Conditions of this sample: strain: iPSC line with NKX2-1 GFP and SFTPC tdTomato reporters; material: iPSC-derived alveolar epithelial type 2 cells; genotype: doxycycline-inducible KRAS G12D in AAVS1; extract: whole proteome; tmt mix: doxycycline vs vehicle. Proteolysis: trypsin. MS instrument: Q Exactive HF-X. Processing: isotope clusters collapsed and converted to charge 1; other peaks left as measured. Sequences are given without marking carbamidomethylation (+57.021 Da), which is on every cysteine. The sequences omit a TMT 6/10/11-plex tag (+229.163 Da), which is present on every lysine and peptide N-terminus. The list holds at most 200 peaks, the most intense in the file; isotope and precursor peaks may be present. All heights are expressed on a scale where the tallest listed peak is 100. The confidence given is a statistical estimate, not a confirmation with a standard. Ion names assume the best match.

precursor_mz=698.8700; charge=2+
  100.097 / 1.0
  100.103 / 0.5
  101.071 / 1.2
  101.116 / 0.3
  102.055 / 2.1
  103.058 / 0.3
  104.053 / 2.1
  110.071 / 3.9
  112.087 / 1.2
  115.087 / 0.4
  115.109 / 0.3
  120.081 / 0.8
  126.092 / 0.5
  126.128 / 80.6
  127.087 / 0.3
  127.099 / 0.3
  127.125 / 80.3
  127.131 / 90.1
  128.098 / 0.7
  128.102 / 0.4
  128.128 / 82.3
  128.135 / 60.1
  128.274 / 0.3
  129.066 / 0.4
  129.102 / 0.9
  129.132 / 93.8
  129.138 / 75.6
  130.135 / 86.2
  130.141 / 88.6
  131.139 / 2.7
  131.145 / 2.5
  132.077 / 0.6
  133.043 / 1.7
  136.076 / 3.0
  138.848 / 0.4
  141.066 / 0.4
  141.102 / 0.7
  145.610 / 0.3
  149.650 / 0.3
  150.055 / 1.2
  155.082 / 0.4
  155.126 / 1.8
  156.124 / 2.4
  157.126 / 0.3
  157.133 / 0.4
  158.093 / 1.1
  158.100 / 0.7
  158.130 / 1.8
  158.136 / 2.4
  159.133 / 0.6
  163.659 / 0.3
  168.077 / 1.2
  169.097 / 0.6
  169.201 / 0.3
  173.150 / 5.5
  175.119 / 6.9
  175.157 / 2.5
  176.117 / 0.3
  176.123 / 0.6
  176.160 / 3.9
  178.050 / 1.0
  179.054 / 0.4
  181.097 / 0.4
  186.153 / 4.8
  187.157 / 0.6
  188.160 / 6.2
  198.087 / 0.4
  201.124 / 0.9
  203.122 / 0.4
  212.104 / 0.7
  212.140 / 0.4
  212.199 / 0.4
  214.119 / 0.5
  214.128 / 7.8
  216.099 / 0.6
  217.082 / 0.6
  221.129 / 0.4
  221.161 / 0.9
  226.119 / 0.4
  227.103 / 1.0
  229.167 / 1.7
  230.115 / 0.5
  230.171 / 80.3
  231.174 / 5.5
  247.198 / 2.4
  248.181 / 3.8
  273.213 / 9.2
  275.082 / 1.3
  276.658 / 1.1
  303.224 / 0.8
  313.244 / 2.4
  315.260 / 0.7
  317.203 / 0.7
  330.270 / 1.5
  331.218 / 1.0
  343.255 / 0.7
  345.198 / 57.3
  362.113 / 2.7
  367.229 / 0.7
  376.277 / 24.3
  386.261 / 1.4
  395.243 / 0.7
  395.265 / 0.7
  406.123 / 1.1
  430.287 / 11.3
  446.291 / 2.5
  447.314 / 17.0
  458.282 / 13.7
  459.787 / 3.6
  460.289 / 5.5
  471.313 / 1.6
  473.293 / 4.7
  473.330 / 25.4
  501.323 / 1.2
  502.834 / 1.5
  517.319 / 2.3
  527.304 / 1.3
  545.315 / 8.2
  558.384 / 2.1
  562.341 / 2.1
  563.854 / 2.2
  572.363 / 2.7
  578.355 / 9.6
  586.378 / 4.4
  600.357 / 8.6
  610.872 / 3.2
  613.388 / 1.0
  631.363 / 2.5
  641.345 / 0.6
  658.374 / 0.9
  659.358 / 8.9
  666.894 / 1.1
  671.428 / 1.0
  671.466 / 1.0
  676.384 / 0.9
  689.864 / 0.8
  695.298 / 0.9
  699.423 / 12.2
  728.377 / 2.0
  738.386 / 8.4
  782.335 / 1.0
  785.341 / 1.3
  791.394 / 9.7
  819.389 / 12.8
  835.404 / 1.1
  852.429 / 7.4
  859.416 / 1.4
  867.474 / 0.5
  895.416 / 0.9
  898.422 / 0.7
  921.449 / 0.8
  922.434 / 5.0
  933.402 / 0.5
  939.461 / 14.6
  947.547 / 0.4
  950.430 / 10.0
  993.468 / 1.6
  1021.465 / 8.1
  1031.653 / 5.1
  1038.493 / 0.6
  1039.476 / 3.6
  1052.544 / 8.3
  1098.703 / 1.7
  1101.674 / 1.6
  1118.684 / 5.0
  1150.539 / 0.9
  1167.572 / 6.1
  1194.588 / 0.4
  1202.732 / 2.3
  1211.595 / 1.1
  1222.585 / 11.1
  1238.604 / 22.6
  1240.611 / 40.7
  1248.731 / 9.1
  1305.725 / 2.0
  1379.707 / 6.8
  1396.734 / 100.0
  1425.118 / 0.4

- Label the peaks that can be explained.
  376.277 [y(1) +K] | 447.314 [y(2) +A] | 578.355 [y(3) +M] | 738.386 [y(4) +C] | 852.429 [y(5) +N] | 939.461 [y(6) +S] | 1052.544 [y(7) +I] | 345.198 [b(1) +D] | 458.282 [b(2) +I] | 545.315 [b(3) +S] | 659.358 [b(4) +N] | 819.389 [b(5) +C] | 950.430 [b(6) +M] | 1021.465 [b(7) +A] | 835.404 [y(5)-NH3] | 921.449 [y(6)-H2O] | 922.434 [y(6)-NH3] | 527.304 [b(3)-H2O] | 641.345 [b(4)-H2O] | 933.402 [b(6)-NH3] | 317.203 [a(1)] | 430.287 [a(2)] | 517.319 [a(3)] | 631.363 [a(4)] | 791.394 [a(5)] | 993.468 [a(7)] | 689.864 [precursor-H2O^2] | 1396.734 [precursor] | 362.113 [internal SNC] | 406.123 [internal NCM] | 104.053 [Imm-M] | 133.043 [Imm-C(cam)] | 230.171 [whole tag] | 126.128 [tag reporter] | 127.125 [tag reporter] | 127.131 [tag reporter] | 128.128 [tag reporter] | 128.135 [tag reporter] | 129.132 [tag reporter] | 129.138 [tag reporter] | 130.135 [tag reporter] | 130.141 [tag reporter] | 131.139 [tag reporter] | 131.145 [tag reporter] | 231.174 [whole tag 13C]

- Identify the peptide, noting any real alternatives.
  DISNCMAK (prob. 99%)

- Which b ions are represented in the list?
  b1, b2, b3, b4, b5, b6 and b7.